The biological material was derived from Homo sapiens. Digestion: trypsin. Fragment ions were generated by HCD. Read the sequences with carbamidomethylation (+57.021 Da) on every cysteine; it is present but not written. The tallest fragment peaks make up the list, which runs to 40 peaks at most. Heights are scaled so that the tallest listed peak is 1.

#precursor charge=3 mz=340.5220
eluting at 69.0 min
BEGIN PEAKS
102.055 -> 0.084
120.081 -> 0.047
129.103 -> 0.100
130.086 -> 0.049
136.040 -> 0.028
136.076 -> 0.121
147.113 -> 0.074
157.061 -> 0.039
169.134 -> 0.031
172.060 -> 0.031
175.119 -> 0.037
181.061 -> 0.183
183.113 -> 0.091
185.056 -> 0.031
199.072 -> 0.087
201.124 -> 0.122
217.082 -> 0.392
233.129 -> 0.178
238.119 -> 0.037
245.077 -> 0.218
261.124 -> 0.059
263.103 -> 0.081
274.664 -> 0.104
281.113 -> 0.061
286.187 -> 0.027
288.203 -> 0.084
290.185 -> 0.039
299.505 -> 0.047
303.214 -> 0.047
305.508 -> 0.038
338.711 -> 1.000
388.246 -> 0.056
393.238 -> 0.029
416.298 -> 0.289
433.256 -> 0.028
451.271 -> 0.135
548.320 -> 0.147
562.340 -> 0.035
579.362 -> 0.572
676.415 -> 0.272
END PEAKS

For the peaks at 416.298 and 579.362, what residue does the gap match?
Gap of 163.064 observed, consistent with residue mass 163.063 for tyrosine (Y).

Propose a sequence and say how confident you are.
1) DEVPYLRK (confidence 99%)

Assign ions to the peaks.
E immonium 102.055
y1-H2O 129.103
y1-NH3 130.086
Y immonium 136.076
y1 147.113
a2 217.082
internal PY-CO 233.129
b2 245.077
internal PY 261.124
y2-NH3 286.187
y4²⁺ 290.185
y2 303.214
y5²⁺ 338.711
y6²⁺ 388.246
y3 416.298
internal YLR 433.256
y4-NH3 562.340
y4 579.362
y5 676.415

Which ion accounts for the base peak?
The identity of the m/z 338.711 peak is y5²⁺: the last 5 residues (PYLRK), charge 2+.

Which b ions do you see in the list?
b2.

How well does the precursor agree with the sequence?
The deviation from the calculated m/z of 340.5222 is -0.6 ppm.

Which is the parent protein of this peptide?
Cytosol aminopeptidase (LAP3, P28838), residues 490 to 497.